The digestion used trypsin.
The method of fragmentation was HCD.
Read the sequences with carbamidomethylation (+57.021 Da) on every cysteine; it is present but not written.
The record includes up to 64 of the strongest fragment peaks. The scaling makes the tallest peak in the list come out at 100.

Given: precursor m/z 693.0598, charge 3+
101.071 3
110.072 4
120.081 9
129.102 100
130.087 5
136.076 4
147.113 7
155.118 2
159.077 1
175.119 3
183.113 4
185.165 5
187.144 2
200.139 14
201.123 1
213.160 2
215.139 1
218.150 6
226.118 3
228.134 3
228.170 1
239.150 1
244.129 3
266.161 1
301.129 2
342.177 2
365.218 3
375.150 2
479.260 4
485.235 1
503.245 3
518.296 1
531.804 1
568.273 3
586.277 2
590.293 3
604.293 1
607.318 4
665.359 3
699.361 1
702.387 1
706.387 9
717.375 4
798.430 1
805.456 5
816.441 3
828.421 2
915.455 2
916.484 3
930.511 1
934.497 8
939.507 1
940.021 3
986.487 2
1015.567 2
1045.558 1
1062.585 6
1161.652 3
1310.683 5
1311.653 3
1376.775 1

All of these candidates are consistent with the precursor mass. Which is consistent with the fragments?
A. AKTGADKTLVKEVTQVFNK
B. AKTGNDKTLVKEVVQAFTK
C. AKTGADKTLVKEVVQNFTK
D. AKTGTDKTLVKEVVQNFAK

Answer: D

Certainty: 99%
Matched peaks: {"y1+ +K": 147.113, "y2+ +A": 218.150, "y3+ +F": 365.218, "y3++": 183.113, "y4+ +N": 479.260, "y5+ +Q": 607.318, "y6+ +V": 706.387, "y7+ +V": 805.456, "y8+ +E": 934.497, "y9+ +K": 1062.585, "y9++": 531.804, "y10+ +V": 1161.652, "y17++": 939.507, "b2+ +AK": 200.139, "b7+": 702.387, "b10+ +TLV": 1015.567, "b17++": 930.511, "y1-H2O+": 129.102, "y1-NH3+": 130.087, "y2-NH3+": 201.123, "y5-NH3+": 590.293, "y8-H2O+": 916.484, "y9-NH3+": 1045.558, "int(VQN)": 342.177, "int(TGTD)": 375.150, "imm Q": 101.071, "imm F": 120.081}